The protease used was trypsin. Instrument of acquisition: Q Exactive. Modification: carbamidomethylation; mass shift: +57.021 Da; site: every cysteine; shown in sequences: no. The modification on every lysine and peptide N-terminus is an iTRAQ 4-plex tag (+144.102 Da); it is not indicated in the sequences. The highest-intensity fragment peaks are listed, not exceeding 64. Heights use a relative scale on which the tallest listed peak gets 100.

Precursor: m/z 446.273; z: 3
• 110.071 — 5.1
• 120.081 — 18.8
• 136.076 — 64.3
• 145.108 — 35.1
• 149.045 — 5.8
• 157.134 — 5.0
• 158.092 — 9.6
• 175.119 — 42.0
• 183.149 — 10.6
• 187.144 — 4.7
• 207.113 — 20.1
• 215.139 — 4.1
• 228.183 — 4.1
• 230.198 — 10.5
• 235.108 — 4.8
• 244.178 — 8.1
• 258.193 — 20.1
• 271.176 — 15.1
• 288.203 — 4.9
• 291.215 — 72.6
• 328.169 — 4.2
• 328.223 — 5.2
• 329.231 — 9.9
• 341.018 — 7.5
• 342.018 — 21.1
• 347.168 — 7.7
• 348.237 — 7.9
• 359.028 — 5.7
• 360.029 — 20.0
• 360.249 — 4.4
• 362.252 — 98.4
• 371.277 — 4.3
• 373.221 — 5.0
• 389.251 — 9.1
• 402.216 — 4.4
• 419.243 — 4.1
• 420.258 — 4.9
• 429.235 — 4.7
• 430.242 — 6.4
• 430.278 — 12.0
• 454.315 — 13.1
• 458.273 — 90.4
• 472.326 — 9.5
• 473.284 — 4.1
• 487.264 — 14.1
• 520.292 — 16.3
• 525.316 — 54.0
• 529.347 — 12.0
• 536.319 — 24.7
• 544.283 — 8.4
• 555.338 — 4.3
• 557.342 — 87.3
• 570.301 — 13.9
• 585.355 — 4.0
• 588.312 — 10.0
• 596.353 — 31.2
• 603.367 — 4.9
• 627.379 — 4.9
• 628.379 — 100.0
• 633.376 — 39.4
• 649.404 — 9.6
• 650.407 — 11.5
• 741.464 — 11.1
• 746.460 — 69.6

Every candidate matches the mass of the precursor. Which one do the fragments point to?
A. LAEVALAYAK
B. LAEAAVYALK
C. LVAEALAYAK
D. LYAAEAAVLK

Option A.

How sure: 0.99
Fragment annotation: 136.076: Y immonium; 145.108: tag ion; 207.113: internal AY-CO; 230.198: a1; 235.108: internal AY; 258.193: b1; 291.215: y1; 329.231: b2; 362.252: y2; 430.278: a3; 458.273: b3; 525.316: y3; 529.347: a4; 557.342: b4; 596.353: y4; 628.379: b5; 741.464: b6